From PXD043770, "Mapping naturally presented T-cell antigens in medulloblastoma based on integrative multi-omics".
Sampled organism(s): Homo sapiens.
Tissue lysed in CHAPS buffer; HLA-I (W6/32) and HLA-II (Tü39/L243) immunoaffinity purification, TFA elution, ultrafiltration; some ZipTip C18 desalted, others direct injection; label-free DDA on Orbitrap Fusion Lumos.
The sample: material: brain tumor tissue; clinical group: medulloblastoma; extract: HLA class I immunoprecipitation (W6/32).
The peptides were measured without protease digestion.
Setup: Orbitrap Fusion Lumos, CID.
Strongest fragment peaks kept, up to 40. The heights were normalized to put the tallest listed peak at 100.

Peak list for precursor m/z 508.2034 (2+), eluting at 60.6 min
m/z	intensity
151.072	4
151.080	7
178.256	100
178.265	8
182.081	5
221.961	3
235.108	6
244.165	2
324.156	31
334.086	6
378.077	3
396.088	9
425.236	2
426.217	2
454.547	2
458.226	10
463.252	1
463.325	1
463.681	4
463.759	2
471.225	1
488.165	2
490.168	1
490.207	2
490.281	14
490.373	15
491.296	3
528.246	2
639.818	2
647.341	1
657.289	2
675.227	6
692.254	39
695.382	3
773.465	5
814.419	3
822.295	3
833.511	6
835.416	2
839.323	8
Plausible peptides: {"DNEEGFFSA": "99%"}
Elemental formula: C44H58N10O18; Monoisotopic mass: 1014.3931 Da; Explained intensity: 29%; Backbone bonds with an ion: 5 of 8; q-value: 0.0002; Protein match: Fibrinogen beta chain (FGB, P02675); Protein's organism: Homo sapiens; Precursor neutral mass: 1014.392 Da
Peak annotations: 692.25 is b6 | 324.16 is y3 | 839.32 is b7 | 675.23 is b6-NH3 | 822.30 is b7-NH3 | 528.25 is y5 | 488.17 is b4 | 657.29 is y6 | 471.23 is y4